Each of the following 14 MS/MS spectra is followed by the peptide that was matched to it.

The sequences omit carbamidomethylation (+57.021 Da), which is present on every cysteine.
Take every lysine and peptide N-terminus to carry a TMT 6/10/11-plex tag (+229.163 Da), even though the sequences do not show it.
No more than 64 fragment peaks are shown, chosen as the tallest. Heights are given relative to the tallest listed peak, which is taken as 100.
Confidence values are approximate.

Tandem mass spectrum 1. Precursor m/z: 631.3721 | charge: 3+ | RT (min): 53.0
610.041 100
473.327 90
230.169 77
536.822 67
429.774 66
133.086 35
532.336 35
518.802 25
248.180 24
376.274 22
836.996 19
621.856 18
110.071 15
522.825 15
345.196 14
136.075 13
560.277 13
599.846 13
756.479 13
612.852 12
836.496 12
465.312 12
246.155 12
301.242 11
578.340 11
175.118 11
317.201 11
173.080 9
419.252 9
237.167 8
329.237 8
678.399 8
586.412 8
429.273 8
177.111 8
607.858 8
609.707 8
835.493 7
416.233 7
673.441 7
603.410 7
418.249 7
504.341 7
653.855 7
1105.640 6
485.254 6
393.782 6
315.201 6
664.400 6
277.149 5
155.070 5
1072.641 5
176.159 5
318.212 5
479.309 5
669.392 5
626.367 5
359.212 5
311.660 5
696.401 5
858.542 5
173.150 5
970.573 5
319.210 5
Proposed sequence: VKGDVDM[Oxidation]SLPK, probability 0.99
Share of listed intensity explained: 50% | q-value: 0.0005 | Neutral mass: 1891.094 Da
Interpreted peaks: cleaved tag (230.169); y2 2+ (237.167); a1 (301.242); b1 (329.237); y1 (376.274); b4 2+ (429.774); y2 (473.327); b5 2+ (479.309); b6 2+ (536.822); y3 (586.412); parent-CH4SO 3+ (610.041); b8 2+ (653.855); y4 (673.441); y5-CH4SO (756.479); b4 (858.542); y7-CH4SO (970.573); b6 (1072.641)

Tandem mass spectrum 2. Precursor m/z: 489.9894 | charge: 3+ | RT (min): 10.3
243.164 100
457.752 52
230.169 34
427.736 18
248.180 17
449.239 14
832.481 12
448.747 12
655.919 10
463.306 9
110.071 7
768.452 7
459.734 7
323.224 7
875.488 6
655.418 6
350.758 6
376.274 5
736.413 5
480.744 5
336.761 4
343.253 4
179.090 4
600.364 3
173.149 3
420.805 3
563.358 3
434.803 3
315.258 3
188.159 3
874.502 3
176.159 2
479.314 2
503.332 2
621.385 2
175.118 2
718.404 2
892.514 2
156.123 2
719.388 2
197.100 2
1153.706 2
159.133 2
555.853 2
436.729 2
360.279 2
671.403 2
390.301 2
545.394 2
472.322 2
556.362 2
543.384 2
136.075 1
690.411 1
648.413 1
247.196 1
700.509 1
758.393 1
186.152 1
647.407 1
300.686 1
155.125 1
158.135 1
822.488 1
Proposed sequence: LKPAHSK, probability 0.90
Share of listed intensity explained: 21% | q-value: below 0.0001 | Neutral mass: 1466.946 Da
Interpreted peaks: imm. H (110.071); cleaved tag (230.169); y3 2+ (300.686); a1 (315.258); b1 (343.253); b2 2+ (350.758); y1 (376.274); b4 2+ (434.803); y2 (463.306); b5 2+ (503.332); y6 2+ (563.358); y3 (600.364); y4 (671.403); b2 (700.509); y5 (768.452)

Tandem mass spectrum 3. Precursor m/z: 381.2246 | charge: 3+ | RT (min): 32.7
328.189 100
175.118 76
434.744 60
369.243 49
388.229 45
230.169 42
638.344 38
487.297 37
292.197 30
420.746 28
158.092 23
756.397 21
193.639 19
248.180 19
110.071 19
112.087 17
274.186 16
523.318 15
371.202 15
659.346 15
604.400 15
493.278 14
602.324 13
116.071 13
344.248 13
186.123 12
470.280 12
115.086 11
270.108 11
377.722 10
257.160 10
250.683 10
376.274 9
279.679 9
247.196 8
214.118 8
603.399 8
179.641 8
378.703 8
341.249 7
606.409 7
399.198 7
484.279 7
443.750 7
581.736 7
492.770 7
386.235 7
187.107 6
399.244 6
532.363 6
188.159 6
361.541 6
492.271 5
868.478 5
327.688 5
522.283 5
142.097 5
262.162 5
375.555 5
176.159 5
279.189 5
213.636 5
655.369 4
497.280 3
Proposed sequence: RPGDVNVR, probability 0.99
Share of listed intensity explained: 62% | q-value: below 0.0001 | Neutral mass: 1140.652 Da
Interpreted peaks: imm. R-NH3 (112.087); y1-NH3 (158.092); y1 (175.118); VN-CO internal (186.123); b1 2+ (193.639); VN internal (214.118); cleaved tag (230.169); y2-NH3 (257.160); b3-NH3 2+ (262.162); PGD internal (270.108); y2 (274.186); b4 2+ (328.189); y3-NH3 (371.202); b5 2+ (377.722); y7 2+ (378.703); y3 (388.229); b6 2+ (434.744); b7 2+ (484.279); y4 (487.297); b3-NH3 (523.318); y5 (602.324); b4-NH3 (638.344); b4 (655.369); y6 (659.346); y7 (756.397); b6 (868.478)

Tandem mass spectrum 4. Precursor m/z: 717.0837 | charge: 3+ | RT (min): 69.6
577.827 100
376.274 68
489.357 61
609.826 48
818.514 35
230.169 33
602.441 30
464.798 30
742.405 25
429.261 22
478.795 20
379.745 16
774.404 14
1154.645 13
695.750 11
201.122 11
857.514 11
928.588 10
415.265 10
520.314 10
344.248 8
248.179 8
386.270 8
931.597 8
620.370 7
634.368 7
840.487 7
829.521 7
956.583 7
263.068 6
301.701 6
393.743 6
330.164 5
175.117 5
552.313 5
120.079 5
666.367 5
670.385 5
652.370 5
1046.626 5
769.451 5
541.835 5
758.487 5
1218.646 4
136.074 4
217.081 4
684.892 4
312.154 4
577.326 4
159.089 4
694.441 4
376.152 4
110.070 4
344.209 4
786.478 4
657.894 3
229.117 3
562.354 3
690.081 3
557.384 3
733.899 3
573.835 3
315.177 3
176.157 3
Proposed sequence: RPFGVAVM[Oxidation]DITDIIK, probability 0.99
Share of listed intensity explained: 63% | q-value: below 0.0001 | Neutral mass: 2148.229 Da
Interpreted peaks: imm. F (120.079); DI-CO internal (201.122); TD internal (217.081); DI internal (229.117); cleaved tag (230.169); M[Oxidation]D internal (263.068); DIT-H2O internal (312.154); DIT internal (330.164); b4 2+ (344.209); M[Oxidation]DI internal (376.152); y1 (376.274); b1 (386.270); b5 2+ (393.743); b6 2+ (429.261); b7 2+ (478.795); y2 (489.357); b8 2+ (552.313); y3 (602.441); b9 2+ (609.826); b10 2+ (666.367); b4-NH3 (670.385); parent-CH4SO 3+ (695.750); a5 (758.487); b5-NH3 (769.451); b12 2+ (774.404); b5 (786.478); y5 (818.514); a6 (829.521); b6-NH3 (840.487); b6 (857.514); a7 (928.588); y6 (931.597); b7 (956.583); y7 (1046.626); b9-CH4SO (1154.645); b9 (1218.646)

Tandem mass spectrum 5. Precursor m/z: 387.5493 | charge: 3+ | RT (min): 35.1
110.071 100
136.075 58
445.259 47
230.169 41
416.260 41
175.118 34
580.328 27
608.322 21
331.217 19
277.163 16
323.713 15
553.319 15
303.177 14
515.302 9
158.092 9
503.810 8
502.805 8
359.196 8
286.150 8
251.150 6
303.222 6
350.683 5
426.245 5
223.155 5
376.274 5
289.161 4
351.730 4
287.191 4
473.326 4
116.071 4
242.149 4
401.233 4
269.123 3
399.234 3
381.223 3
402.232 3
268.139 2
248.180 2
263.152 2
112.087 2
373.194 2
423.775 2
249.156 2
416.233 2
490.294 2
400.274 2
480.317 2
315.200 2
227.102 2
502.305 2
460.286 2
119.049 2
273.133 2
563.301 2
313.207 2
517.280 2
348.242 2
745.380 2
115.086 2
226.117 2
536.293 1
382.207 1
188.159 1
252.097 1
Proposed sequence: TNYHLQR, probability 0.99
Share of listed intensity explained: 78% | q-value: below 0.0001 | Neutral mass: 1159.626 Da
Interpreted peaks: imm. H (110.071); imm. R-NH3 (112.087); imm. Y (136.075); y1-NH3 (158.092); y1 (175.118); HL-CO internal (223.155); cleaved tag (230.169); LQ internal (242.149); HL internal (251.150); y4 2+ (277.163); y2-NH3 (286.150); y2 (303.177); a1 (303.222); b1 (331.217); b4 2+ (373.194); y3-NH3 (399.234); y3 (416.260); b2 (445.259); y4-NH3 (536.293); y4 (553.319); a3 (580.328); b3 (608.322); b4 (745.380)

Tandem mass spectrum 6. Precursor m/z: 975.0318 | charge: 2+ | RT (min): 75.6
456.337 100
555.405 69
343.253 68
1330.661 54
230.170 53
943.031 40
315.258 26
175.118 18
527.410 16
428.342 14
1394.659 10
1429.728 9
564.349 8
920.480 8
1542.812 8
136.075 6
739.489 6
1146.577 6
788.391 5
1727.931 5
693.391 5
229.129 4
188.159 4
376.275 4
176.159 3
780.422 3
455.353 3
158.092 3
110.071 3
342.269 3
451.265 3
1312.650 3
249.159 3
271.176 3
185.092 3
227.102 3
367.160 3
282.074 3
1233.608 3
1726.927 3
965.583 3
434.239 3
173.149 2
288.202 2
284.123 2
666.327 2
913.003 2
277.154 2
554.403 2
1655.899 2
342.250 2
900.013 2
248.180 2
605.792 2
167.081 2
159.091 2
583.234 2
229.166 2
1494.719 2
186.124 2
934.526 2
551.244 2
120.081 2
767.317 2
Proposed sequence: LLVPSPEGM[Oxidation]SEIYLR, probability 0.99
Share of listed intensity explained: 88% | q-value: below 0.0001 | Neutral mass: 1948.049 Da
Interpreted peaks: imm. Y (136.075); y1-NH3 (158.092); PS-H2O internal (167.081); y1 (175.118); PS internal (185.092); PE internal (227.102); cleaved tag (230.170); IY-CO internal (249.159); y2-NH3 (271.176); IY internal (277.154); PEG internal (284.123); y2 (288.202); a1 (315.258); b1 (343.253); a2 (428.342); y3-NH3 (434.239); y3 (451.265); b2 (456.337); a3 (527.410); b3 (555.405); y4 (564.349); y10 2+ (605.792); y5 (693.391); b5 (739.489); y6 (780.422); y8-CH4SO (920.480); parent-CH4SO 2+ (943.031); b7 (965.583); y10-CH4SO (1146.577); y11-CH4SO (1233.608); y12-CH4SO (1330.661); y12 (1394.659); y13-CH4SO (1429.728); y14-CH4SO (1542.812)

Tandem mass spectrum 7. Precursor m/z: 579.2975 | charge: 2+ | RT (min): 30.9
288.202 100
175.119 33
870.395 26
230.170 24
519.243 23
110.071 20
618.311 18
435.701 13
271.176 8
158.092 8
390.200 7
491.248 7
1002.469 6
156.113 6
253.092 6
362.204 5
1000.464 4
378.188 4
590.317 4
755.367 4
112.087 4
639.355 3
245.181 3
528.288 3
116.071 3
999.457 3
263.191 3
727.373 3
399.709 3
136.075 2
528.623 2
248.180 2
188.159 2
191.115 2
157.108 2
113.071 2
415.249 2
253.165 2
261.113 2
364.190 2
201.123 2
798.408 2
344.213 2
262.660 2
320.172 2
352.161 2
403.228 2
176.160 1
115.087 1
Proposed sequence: CEVHDLR, probability 0.99
Share of listed intensity explained: 83% | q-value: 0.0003 | Neutral mass: 1156.580 Da
Interpreted peaks: imm. H (110.071); imm. R-NH3 (112.087); y1-H2O (157.108); y1-NH3 (158.092); y1 (175.119); cleaved tag (230.170); HD internal (253.092); y2-NH3 (271.176); y2 (288.202); VHD internal (352.161); a1 (362.204); b4 2+ (378.188); b1 (390.200); y3 (403.228); b5 2+ (435.701); a2 (491.248); b2 (519.243); a3 (590.317); b3 (618.311); y5 (639.355); a4 (727.373); b4 (755.367); b5 (870.395)

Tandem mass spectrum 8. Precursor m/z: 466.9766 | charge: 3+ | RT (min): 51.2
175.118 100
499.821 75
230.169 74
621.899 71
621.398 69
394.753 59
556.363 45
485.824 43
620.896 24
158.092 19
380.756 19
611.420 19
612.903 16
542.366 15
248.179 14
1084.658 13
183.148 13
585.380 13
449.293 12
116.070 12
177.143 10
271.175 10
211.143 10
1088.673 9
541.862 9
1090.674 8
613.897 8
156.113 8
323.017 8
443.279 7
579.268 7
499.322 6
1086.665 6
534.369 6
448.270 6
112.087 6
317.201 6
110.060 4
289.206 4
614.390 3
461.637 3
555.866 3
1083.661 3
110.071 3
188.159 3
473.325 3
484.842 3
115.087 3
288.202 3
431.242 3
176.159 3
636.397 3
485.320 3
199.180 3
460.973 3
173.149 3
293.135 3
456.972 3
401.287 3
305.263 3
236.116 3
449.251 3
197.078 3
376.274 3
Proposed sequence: SNKPIILR, probability 0.99
Share of listed intensity explained: 52% | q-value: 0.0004 | Neutral mass: 1397.908 Da
Interpreted peaks: imm. R-NH3 (112.087); y1-NH3 (158.092); y1 (175.118); PI-CO internal (183.148); PI internal (211.143); cleaved tag (230.169); y2-NH3 (271.175); y2 (288.202); a1 (289.206); b1 (317.201); b3 2+ (394.753); y3 (401.287); b2 (431.242); b4 2+ (443.279); parent-H2O 3+ (460.973); y6 2+ (484.842); b5 2+ (499.821); y7 2+ (541.862); b6 2+ (556.363); y5 (611.420); b7 2+ (612.903)

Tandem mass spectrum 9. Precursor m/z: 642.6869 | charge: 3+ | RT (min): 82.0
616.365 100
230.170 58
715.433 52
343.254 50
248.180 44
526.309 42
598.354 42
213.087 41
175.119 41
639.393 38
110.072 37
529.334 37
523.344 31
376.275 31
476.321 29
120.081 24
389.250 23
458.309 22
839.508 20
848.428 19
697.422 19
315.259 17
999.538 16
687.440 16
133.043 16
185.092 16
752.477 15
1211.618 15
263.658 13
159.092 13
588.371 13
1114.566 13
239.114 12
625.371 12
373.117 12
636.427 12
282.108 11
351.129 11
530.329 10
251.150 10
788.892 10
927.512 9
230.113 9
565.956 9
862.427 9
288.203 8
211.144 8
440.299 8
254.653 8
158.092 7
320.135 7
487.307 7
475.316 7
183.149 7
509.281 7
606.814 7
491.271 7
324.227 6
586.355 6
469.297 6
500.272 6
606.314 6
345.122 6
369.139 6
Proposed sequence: LWSVPDCSLLHTLR, probability 0.99
Share of listed intensity explained: 70% | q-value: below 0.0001 | Neutral mass: 1925.039 Da
Interpreted peaks: imm. H (110.072); imm. C(cam) (133.043); y1-NH3 (158.092); imm. W (159.092); y1 (175.119); PD-CO internal (185.092); PD internal (213.087); cleaved tag (230.170); HT internal (239.114); LH internal (251.150); y4-H2O 2+ (254.653); y4 2+ (263.658); y2 (288.203); a1 (315.259); b1 (343.254); PDC internal (373.117); y3 (389.250); y8-H2O 2+ (491.271); y8 2+ (500.272); y4-NH3 (509.281); y4 (526.309); b2 (529.334); a3 (588.371); b3-H2O (598.354); y10 2+ (606.314); y10 2+ iso1 (606.814); b3 (616.365); y5 (639.393); a4 (687.440); b4-H2O (697.422); b4 (715.433); y6 (752.477); y7 (839.508); b6 (927.512); y8 (999.538); y9 (1114.566); y10 (1211.618)

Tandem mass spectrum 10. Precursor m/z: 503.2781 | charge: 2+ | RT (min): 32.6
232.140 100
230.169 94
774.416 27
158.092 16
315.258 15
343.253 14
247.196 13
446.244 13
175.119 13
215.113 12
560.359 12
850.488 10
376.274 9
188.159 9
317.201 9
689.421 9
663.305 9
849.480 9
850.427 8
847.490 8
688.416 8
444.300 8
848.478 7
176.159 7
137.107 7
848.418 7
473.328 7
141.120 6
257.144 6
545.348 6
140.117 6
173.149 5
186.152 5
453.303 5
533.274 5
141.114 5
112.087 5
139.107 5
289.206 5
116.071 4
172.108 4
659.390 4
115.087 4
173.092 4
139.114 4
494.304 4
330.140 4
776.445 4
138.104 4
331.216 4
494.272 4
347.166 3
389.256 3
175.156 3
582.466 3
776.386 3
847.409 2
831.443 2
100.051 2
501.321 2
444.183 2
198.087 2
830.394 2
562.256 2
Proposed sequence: ITTNDGR, probability 0.99
Share of listed intensity explained: 56% | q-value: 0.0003 | Neutral mass: 1004.542 Da
Interpreted peaks: imm. R-NH3 (112.087); y1-NH3 (158.092); y1 (175.119); y2-NH3 (215.113); cleaved tag (230.169); y2 (232.140); a1 (315.258); y3-NH3 (330.140); b1 (343.253); y3 (347.166); y4-NH3 (444.183); b2 (444.300); parent-H2O 2+ (494.272); b3 (545.348); y5 (562.256); b4 (659.390); y6 (663.305); b5 (774.416); b6 (831.443)

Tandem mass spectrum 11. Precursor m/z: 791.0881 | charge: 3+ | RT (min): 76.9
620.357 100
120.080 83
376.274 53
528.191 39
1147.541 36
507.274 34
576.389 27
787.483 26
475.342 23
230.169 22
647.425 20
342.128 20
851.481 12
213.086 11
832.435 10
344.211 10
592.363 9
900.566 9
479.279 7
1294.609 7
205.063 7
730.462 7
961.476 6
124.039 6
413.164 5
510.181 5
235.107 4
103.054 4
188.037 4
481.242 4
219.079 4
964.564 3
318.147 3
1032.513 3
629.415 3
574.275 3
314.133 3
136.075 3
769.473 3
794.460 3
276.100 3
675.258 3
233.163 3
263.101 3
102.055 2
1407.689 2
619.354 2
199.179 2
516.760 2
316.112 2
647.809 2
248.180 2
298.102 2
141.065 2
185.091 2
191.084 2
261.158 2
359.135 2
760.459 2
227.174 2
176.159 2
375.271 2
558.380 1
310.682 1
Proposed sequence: NYIPDEADFLLGM[Oxidation]ATVK, probability 0.99
Share of listed intensity explained: 93% | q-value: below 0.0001 | Neutral mass: 2370.242 Da
Interpreted peaks: imm. E (102.055); imm. F (120.080); imm. Y (136.075); PD-CO internal (185.091); M[Oxidation]A-CO internal (191.084); LL-CO internal (199.179); GM[Oxidation] internal (205.063); PD internal (213.086); M[Oxidation]A internal (219.079); LL internal (227.174); cleaved tag (230.169); FL-CO internal (233.163); DF-CO internal (235.107); FL internal (261.158); DF internal (263.101); GM[Oxidation]A internal (276.100); DEA-H2O internal (298.102); DEA internal (316.112); LGM[Oxidation] internal (318.147); PDE internal (342.128); b1 (344.211); y1 (376.274); PDEA internal (413.164); y2 (475.342); a2 (479.279); b2 (507.274); PDEAD internal (528.191); y3-H2O (558.380); y3 (576.389); a3 (592.363); b3 (620.357); y4-H2O (629.415); y4 (647.425); PDEADF internal (675.258); y5-CH4SO (730.462); y6-CH4SO (787.483); y5 (794.460); b5 (832.435); y6 (851.481); y7-CH4SO (900.566); b6 (961.476); y7 (964.564); b7 (1032.513); b8 (1147.541); b9 (1294.609); b10 (1407.689)

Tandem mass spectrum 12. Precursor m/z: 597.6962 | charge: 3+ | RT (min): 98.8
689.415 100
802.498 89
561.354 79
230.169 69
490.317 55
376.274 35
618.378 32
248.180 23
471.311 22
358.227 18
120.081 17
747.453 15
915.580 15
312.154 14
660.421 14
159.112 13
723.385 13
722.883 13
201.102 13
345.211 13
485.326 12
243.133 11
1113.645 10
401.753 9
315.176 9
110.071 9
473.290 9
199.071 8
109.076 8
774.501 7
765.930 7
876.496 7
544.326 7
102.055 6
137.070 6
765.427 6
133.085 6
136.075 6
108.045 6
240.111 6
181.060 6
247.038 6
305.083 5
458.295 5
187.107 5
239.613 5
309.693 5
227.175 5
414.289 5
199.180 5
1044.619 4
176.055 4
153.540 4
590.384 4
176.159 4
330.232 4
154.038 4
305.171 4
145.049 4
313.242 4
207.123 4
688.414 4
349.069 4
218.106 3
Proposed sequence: QLFALLESVANK, probability 0.99
Share of listed intensity explained: 71% | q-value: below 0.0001 | Neutral mass: 1790.067 Da
Interpreted peaks: imm. E (102.055); imm. F (120.081); SV-CO internal (159.112); SV internal (187.107); LL-CO internal (199.180); LL internal (227.175); cleaved tag (230.169); LE internal (243.133); a1 (330.232); b1 (358.227); y1 (376.274); b2 (471.311); y2-NH3 (473.290); y2 (490.317); y3-NH3 (544.326); y3 (561.354); a3 (590.384); b3 (618.378); y4 (660.421); b4 (689.415); y5 (747.453); a5 (774.501); b5 (802.498); y6 (876.496); b6 (915.580); b7 (1044.619); b8-H2O (1113.645)

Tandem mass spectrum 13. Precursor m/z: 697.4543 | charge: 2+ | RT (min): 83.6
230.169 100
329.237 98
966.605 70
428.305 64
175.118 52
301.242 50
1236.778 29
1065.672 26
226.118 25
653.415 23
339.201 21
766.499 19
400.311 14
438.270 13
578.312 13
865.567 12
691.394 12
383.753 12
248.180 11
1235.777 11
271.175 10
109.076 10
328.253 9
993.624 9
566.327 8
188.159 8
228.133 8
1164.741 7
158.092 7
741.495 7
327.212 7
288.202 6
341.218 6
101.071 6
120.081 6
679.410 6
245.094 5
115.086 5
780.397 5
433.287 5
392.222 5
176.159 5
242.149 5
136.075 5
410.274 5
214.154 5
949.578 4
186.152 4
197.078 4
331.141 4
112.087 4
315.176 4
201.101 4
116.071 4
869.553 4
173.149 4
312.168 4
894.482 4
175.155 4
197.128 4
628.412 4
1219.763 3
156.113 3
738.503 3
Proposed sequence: VVPQLVQILR, probability 0.99
Share of listed intensity explained: 76% | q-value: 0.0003 | Neutral mass: 1392.894 Da
Interpreted peaks: imm. Q (101.071); imm. R-NH3 (112.087); y1-NH3 (158.092); y1 (175.118); VP internal (197.128); QL-CO internal (214.154); PQ internal (226.118); VQ internal (228.133); cleaved tag (230.169); QL internal (242.149); y2-NH3 (271.175); y2 (288.202); a1 (301.242); b1 (329.237); PQL internal (339.201); QLV internal (341.218); a2 (400.311); b2 (428.305); VPQL internal (438.270); PQLVQ internal (566.327); y5 (628.412); b4 (653.415); PQLVQI internal (679.410); a5 (738.503); y6 (741.495); b5 (766.499); b6 (865.567); y7 (869.553); y8-NH3 (949.578); y8 (966.605); b7 (993.624); y9 (1065.672)

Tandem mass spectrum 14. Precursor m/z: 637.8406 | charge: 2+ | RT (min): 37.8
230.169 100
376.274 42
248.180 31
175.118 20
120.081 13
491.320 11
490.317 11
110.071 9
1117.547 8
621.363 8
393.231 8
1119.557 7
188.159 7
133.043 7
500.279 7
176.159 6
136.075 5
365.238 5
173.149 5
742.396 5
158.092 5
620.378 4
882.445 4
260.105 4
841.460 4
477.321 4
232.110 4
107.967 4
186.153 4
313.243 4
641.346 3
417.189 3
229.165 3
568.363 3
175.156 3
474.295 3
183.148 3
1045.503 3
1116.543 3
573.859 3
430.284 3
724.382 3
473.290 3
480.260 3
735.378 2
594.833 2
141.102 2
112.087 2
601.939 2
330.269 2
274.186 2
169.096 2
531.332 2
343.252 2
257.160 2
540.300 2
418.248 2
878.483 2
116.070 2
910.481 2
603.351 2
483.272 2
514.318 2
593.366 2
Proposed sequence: YFTTVCVR, probability 0.99
Share of listed intensity explained: 45% | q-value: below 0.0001 | Neutral mass: 1273.667 Da
Interpreted peaks: imm. R-NH3 (112.087); imm. F (120.081); imm. C(cam) (133.043); imm. Y (136.075); y1-NH3 (158.092); y1 (175.118); cleaved tag (230.169); y2-NH3 (257.160); y2 (274.186); a1 (365.238); b1 (393.231); y3-NH3 (417.189); b2 (540.300); b3 (641.346); b4-H2O (724.382); y6 (735.378); b4 (742.396); b5 (841.460); y7 (882.445)

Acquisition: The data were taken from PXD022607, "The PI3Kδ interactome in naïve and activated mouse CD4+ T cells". Organism(s): Mus musculus. The enzyme used for digestion was trypsin. Peptides were fragmented with HCD and the spectra were recorded on Q Exactive Plus.